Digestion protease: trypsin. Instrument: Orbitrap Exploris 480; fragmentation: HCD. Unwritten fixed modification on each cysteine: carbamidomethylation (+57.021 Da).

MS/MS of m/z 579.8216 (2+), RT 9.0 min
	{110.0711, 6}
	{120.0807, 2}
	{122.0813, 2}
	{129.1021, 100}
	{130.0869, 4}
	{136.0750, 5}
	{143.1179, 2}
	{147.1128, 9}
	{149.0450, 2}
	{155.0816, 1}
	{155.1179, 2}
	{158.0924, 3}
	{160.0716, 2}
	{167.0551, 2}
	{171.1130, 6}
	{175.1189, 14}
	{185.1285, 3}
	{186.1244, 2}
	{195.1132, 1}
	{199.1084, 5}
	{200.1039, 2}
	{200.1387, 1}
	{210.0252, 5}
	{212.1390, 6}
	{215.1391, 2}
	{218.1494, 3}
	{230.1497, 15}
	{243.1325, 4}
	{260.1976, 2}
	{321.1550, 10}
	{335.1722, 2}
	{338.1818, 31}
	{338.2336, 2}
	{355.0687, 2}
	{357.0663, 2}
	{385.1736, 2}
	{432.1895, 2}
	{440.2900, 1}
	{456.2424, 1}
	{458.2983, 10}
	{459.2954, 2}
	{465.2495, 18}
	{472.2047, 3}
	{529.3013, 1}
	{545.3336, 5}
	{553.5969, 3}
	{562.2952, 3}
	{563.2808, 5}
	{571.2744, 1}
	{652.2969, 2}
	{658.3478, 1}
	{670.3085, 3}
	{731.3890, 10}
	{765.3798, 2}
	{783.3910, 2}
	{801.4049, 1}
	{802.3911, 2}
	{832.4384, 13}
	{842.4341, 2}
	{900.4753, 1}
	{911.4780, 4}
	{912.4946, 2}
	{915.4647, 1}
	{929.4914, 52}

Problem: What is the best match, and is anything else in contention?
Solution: TKPTGESPTLK (confidence 99%)

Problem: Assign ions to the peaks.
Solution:
ion	m/z
y1-H2O	129.1021
y1-NH3	130.0869
y1	147.1128
b2-H2O	212.1390
b2	230.1497
y2	260.1976
int. PTGE	385.1736
y4-H2O	440.2900
y9-H2O(2+)	456.2424
y4	458.2983
y9(2+)	465.2495
int. PTGES	472.2047
y10(2+)	529.3013
y5	545.3336
y7	731.3890
y8	832.4384
y9-H2O	911.4780
y9	929.4914

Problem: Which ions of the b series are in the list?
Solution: b2.

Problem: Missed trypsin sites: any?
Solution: Zero missed sites.

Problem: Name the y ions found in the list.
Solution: y1, y2, y4, y5, y7, y8, y9 and y10.

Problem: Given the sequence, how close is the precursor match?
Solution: Error in ppm: -0.5 (calculated m/z 579.8219).